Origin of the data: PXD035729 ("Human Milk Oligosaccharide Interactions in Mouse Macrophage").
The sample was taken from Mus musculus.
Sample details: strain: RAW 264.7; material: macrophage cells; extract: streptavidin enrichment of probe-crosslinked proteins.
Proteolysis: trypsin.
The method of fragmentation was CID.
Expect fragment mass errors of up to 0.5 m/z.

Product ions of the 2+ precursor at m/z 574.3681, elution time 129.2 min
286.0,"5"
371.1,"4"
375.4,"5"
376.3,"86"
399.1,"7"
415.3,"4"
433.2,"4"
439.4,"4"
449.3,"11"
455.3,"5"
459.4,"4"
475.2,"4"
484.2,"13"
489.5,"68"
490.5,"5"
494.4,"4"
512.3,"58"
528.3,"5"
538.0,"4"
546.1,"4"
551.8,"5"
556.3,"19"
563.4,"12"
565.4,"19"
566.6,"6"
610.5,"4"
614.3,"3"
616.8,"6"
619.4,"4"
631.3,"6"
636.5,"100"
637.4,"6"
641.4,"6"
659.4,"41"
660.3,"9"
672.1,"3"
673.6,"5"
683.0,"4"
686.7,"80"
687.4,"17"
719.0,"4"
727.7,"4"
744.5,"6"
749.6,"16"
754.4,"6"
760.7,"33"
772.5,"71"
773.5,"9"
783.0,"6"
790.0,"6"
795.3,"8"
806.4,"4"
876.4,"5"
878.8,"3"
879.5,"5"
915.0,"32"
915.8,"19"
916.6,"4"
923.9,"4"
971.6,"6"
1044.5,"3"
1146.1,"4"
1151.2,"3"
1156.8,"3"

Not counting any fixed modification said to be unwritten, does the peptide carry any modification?
Yes. To be listed: a TMT 6/10/11-plex tag on K8.

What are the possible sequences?
GLDLLFLK[TMT6plex]
Conf.: firm

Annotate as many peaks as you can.
636.5: y(3), 376.3: y(1), 772.5: b(7), 489.5: y(2) or y(6)++, 512.3: b(5), 659.4: b(6), 565.4: precursor-H2O++, 749.6: y(4), 773.5: b(7) iso1, 660.3: b(6) iso1, 637.4: y(3) iso1, 744.5: a(7), 641.4: b(6)-H2O, 375.4: y(4)++, 619.4: y(3)-NH3, 494.4: b(5)-H2O